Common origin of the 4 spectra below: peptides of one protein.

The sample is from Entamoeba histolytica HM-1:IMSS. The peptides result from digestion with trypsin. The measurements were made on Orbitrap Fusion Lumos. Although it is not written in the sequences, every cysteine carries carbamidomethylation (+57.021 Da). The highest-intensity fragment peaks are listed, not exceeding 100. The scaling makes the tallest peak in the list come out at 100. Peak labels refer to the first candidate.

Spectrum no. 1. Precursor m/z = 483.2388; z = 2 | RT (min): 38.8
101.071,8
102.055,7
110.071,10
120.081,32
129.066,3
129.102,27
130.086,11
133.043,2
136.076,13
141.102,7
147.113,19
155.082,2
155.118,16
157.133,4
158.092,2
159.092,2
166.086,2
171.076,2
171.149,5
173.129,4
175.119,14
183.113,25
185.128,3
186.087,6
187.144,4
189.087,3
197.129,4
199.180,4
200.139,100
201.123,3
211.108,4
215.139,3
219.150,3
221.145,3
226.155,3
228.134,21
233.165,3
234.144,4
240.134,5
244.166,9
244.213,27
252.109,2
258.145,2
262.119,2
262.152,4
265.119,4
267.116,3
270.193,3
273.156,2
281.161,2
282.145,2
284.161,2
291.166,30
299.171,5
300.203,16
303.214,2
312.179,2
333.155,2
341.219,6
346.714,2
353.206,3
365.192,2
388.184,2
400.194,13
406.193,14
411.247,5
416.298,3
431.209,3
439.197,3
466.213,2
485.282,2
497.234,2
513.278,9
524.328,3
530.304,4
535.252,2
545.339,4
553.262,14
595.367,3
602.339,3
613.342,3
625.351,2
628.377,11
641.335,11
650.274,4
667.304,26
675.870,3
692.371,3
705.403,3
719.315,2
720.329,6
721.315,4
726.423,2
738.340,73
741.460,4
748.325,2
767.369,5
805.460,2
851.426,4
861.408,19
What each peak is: 147.113: y1 +K | 234.144: y2 +S | 291.166: y3 +G | 406.193: y4 +D | 553.262: y5 +F | 667.304: y6 +N | 738.340: y7 +A | 851.426: y8 +L | 228.134: b2 +NL | 299.171: b3 +A | 129.102: y1-H2O | 130.086: y1-NH3 | 273.156: y3-H2O | 388.184: y4-H2O | 535.252: y5-H2O | 650.274: y6-NH3 | 720.329: y7-H2O | 721.315: y7-NH3 | 211.108: b2-NH3 | 281.161: b3-H2O | 282.145: b3-NH3 | 200.139: a2 | 157.133: int LA-CO | 158.092: int AN-CO | 185.128: int LA | 186.087: int AN | 262.119: int NF | 333.155: int ANF | 120.081: imm F
Peptide: NLANFDGSK [0.99]

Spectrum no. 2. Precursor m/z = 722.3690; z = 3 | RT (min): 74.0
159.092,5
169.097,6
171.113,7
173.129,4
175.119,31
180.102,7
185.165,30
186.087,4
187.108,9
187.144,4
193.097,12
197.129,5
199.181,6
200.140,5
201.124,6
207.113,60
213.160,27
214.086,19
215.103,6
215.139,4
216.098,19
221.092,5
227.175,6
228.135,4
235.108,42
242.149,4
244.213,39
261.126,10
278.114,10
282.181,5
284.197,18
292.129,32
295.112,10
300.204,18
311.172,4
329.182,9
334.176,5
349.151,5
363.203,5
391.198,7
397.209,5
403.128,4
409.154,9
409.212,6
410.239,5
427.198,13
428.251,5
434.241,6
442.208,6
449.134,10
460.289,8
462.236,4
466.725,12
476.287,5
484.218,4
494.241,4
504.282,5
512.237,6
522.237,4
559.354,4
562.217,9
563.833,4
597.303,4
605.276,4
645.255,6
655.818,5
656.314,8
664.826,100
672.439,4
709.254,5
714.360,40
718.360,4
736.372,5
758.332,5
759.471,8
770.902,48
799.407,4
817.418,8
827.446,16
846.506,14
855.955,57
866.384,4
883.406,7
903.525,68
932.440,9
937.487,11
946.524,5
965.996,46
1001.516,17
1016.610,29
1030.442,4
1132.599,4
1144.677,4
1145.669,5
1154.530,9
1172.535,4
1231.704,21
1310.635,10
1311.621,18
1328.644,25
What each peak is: 175.119: y1 +R | 817.418: y6 | 409.212: y6^2 | 932.440: y7 +D | 466.725: y7^2 | 1328.644: y11 | 664.826: y11^2 | 714.360: y12^2 +V | 770.902: y13^2 +L | 827.446: y14^2 +L | 855.955: y15^2 +G | 937.487: y16^2 +Y | 965.996: y17^2 +G | 1001.516: y18^2 +A | 235.108: b2 +YA | 292.129: b3 +G | 799.407: y6-H2O | 1030.442: y8-NH3 | 1310.635: y11-H2O | 1311.621: y11-NH3 | 655.818: y11-H2O^2 | 656.314: y11-NH3^2 | 207.113: a2 | 169.097: int PA | 171.113: int GL | 185.165: int LV-CO | 193.097: int GY-CO | 197.129: int VP | 199.181: int LL-CO | 213.160: int LV | 221.092: int GY | 227.175: int LL | 278.114: int GYG | 282.181: int PAL | 284.197: int GLL | 334.176: int YGL | 349.151: int AGYG | 391.198: int GYGL | 397.209: int PALD | 512.237: int PALDD
Peptide: YAGYGLLVPALDDEELRDR [0.99]

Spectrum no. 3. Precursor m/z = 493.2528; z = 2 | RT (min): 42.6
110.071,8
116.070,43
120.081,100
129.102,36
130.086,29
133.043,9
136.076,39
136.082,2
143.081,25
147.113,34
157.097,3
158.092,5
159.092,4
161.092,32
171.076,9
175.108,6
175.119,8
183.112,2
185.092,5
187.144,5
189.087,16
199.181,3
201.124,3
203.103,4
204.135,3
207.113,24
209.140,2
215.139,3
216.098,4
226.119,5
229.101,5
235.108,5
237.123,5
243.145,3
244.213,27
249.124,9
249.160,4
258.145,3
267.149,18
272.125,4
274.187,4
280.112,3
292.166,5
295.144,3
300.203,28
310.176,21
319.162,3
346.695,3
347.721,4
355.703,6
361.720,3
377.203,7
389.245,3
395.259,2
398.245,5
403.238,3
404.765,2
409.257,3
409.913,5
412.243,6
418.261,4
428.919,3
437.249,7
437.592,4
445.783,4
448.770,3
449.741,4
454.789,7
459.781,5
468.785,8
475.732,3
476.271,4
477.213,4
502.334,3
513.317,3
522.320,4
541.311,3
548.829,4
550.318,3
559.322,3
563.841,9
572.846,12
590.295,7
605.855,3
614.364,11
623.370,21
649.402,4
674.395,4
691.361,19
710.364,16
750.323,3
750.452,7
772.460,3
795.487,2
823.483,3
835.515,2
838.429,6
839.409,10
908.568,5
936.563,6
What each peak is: 147.113: y1 +K | 377.203: y3 +TE | 476.271: y4 +V | 691.361: y6 +SQ | 838.429: y7 +F | 295.144: b2 +FF | 129.102: y1-H2O | 130.086: y1-NH3 | 258.145: y2-H2O | 267.149: a2 | 120.081: imm F
Peptide: FFSQVTEK [0.99]

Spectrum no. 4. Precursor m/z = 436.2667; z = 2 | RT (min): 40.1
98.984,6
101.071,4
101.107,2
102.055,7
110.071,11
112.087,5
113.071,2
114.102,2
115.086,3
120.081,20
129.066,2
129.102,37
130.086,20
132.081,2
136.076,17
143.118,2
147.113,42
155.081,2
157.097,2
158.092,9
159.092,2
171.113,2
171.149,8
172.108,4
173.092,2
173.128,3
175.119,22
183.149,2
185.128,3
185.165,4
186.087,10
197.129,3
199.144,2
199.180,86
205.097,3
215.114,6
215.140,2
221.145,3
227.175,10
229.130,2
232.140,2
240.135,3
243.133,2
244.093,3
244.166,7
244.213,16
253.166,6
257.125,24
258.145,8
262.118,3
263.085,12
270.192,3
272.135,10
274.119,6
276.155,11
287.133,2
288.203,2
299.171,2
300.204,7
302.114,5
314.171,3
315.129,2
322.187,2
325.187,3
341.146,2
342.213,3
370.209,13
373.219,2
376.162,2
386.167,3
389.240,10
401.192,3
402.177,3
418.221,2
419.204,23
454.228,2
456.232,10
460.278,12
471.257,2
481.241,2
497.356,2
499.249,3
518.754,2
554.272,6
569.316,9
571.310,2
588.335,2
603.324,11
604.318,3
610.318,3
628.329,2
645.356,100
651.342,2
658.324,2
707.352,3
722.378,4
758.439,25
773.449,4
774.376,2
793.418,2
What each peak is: 147.113: y1 +K | 276.155: y2 +E | 389.240: y3 +L | 460.278: y4 +A | 588.335: y5 +Q | 645.356: y6 +G | 758.439: y7 +I | 227.175: b2 +LI | 129.102: y1-H2O | 130.086: y1-NH3 | 258.145: y2-H2O | 571.310: y5-NH3 | 628.329: y6-NH3 | 199.180: a2 | 143.118: int IG-CO | 158.092: int GQ-CO | 171.113: int IG | 185.128: int AL | 186.087: int GQ | 215.140: int LE-CO | 243.133: int LE | 257.125: int GQA | 299.171: int IGQ | 314.171: int ALE | 370.209: int IGQA | 101.071: imm Q | 101.107: imm K | 102.055: imm E
Peptide: LIGQALEK [0.99]

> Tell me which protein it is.
J domain-containing protein (EHI_200560, C4M3X2).